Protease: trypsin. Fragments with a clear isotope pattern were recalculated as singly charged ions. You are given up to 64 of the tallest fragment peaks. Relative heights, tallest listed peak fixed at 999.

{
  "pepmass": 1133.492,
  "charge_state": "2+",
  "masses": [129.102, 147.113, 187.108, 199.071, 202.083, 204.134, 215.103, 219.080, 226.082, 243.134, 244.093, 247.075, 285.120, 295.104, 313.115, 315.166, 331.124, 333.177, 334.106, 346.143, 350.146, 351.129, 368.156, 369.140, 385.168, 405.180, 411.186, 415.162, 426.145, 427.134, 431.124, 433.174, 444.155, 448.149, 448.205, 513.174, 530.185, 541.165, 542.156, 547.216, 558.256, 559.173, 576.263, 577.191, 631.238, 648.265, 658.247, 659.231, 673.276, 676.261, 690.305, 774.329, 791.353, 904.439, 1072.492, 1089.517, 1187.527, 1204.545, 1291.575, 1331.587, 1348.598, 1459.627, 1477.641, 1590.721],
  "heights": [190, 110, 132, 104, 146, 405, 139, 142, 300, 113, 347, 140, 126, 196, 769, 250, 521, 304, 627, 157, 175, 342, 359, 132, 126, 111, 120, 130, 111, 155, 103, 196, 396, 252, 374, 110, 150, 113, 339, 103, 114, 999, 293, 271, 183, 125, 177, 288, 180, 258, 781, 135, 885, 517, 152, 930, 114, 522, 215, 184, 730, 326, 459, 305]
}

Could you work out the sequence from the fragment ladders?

A neutral mass of 2264.969 Da follows from the precursor at m/z 1133.492 with charge 2+.

y-ion series, C-terminus onward, starting at 19.018 (water plus a proton):
y1 147.113: +128.095 = K
y2 204.134: +57.021 = G
y3 333.177: +129.043 = E
y4 448.205: +115.028 = D
y5 576.263: +128.058 = Q
y6 690.305: +114.042 = N
y7 791.353: +101.048 = T
y8 904.439: +113.086 = L/I
y10 1089.517: +185.078 = a gap that could be A + N, or G + Q
y11 1204.545: +115.028 = a gap consistent with D
y12 1291.575: +87.030 = S
y13 1348.598: +57.023 = G
y14 1477.641: +129.043 = E
y15 1590.721: +113.080 = L/I
From the last y ion to the intact peptide (MH+): 675.26 = a gap, not read here

In the b series, reading runs from the N-terminus and begins at a proton (1.007):
b2 244.093: +243.086 = a gap that could be D + Q, or E + N, or G + W
b3 331.124: +87.031 = S
b5 577.191: +246.067 = a gap that could be D + M
b6 676.261: +99.070 = V

These steps get as far as [243.086 Da]S[246.067 Da]VLEGS[115.028 Da][185.078 Da]LTNQDEGK, leaving the gaps open. I and L are not distinguished.

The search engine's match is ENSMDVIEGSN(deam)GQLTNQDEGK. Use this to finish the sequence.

243.086 Da is EN, whose residues add up to 243.086.
246.067 Da is MD, whose residues add up to 246.067.
115.028 Da is N(deam), whose residues add up to 115.027.
185.078 Da is GQ, whose residues add up to 185.080.
Peptide mass: 2264.970 Da (calculated).

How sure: secure
Identified fragments:
147.113 y1
204.134 y2
333.177 y3
448.205 y4
576.263 y5
690.305 y6
791.353 y7
904.439 y8
1089.517 y10
1204.545 y11
1291.575 y12
1348.598 y13
1477.641 y14
1590.721 y15
244.093 b2
331.124 b3
577.191 b5
676.261 b6
129.102 y1-H2O
187.108 y2-NH3
315.166 y3-H2O
558.256 y5-H2O
673.276 y6-NH3
774.329 y7-NH3
1072.492 y10-NH3
1187.527 y11-NH3
1459.627 y14-H2O
226.082 b2-H2O
313.115 b3-H2O
444.155 b4-H2O
658.247 b6-H2O
659.231 b6-NH3
648.265 a6
202.083 internal NS
215.103 internal DV
219.080 internal SM
243.134 internal IE
247.075 internal MD
334.106 internal SMD
346.143 internal MDV
433.174 internal SMDV
448.149 internal NSMD